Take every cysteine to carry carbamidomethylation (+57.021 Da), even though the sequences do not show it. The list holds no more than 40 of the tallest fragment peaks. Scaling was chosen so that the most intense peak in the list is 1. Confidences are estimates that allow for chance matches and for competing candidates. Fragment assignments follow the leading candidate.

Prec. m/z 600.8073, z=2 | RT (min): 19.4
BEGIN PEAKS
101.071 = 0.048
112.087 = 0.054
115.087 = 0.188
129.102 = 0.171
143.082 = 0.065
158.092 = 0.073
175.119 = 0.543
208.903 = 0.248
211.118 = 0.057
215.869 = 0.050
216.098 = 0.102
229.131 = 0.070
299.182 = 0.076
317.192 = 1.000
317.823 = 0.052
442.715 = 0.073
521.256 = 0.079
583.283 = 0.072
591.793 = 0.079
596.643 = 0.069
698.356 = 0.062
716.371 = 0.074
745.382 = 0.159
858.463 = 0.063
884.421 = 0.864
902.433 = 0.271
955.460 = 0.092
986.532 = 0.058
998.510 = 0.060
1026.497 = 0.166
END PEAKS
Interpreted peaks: 317.192 = y3, 884.421 = b9, 175.119 = y1, 902.433 = y9, 115.087 = a2, 1026.497 = b11, 955.460 = b10, 521.256 = y10-NH3^2, 299.182 = b3, 716.371 = y7, 442.715 = b9^2, 158.092 = y1-NH3, 229.131 = y2-NH3, 143.082 = b2, 698.356 = b7, 112.087 = Imm-R-NH3
Plausible peptides:
1. AARGENVADAAR - 99%
Formula: C47H81N19O18 | Calculated mass: 1199.6007 Da | Stretches of unproven order: G4-E5, N6-V7, A8-D9

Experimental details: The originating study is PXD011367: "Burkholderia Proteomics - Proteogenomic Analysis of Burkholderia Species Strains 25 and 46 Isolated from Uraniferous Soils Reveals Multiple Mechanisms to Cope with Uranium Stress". Sample organism: Burkholderia sp. H5.7(2011). The sample: strain: SRS-46; genome: SAMN08567954; material: cells; treatment: uranyl nitrate; dose: 1000 µM uranium; time: 1 day; medium: 4 M medium with 0.04% yeast extract. The digesting enzyme was trypsin. The instrument used was Q Exactive.